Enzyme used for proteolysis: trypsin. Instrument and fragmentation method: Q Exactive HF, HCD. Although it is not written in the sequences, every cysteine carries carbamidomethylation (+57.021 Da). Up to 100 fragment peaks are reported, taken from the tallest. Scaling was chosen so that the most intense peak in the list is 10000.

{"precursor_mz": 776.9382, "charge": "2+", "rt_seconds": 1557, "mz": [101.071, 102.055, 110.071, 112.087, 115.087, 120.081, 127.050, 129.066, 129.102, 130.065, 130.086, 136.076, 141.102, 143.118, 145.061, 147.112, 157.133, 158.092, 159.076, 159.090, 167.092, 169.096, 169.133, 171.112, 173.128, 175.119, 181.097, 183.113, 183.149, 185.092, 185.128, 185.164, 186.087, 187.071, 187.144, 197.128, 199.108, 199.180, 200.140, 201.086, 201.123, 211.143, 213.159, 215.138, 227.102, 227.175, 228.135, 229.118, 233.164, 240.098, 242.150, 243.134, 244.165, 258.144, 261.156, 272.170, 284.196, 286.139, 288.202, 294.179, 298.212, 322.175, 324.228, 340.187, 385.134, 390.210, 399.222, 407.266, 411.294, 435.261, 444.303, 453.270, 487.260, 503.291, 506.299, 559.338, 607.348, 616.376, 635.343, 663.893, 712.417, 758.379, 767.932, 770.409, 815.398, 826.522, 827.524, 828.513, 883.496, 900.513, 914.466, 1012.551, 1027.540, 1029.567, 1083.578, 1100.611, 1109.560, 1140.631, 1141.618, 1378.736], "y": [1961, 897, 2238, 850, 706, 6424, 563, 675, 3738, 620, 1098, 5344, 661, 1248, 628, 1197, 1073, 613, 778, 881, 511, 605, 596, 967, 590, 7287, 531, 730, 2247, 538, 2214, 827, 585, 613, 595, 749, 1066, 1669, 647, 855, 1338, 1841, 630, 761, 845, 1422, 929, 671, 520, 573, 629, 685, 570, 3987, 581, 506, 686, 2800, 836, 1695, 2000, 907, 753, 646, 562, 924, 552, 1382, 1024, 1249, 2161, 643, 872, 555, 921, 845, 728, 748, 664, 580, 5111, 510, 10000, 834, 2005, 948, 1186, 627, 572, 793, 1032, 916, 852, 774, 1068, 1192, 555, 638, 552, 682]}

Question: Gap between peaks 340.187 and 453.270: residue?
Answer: The gap is 113.083, which matches leucine or isoleucine (L/I), residue mass 113.084.

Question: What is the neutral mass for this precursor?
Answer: Take the m/z, subtract 1.00728, multiply what remains by 2, and you get 1551.862 Da.

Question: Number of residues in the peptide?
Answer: It has 13 residues.

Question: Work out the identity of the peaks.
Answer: 102.06 is a1 | 112.09 is Imm-R-17 | 158.09 is y1-17 | 175.12 is y1 | 199.11 is a2 | 227.10 is b2 | 298.21 is int LLA | 322.18 is b3-18 | 324.23 is int PLL | 340.19 is b3 | 435.26 is b4-18 | 444.30 is y3 | 453.27 is b4 | 506.30 is b5-18 | 559.34 is y4 | 607.35 is y10^2+ | 635.34 is b6-18 | 663.89 is y11^2+ | 712.42 is y12^2+ | 767.93 is precursor-18^2+ | 770.41 is y6-17 | 883.50 is y7-17 | 900.51 is y7 | 1012.55 is y8-17 | 1029.57 is y8 | 1083.58 is y9-17 | 1100.61 is y9 | 1109.56 is b10 | 1378.74 is b12

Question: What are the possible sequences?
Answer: EPLLAELVEDIRR [0.99]

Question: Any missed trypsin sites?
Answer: Count: 1. Location: after R12.

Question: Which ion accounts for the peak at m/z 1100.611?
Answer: m/z 1100.611 represents y9, namely the last 9 residues (AELVEDIRR), charge 1+.

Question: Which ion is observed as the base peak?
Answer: You are looking at precursor-18^2+ at m/z 767.932, which corresponds to the whole peptide after loss of water.

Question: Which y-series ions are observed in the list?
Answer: y1, y3, y4, y7, y8, y9, y10, y11 and y12.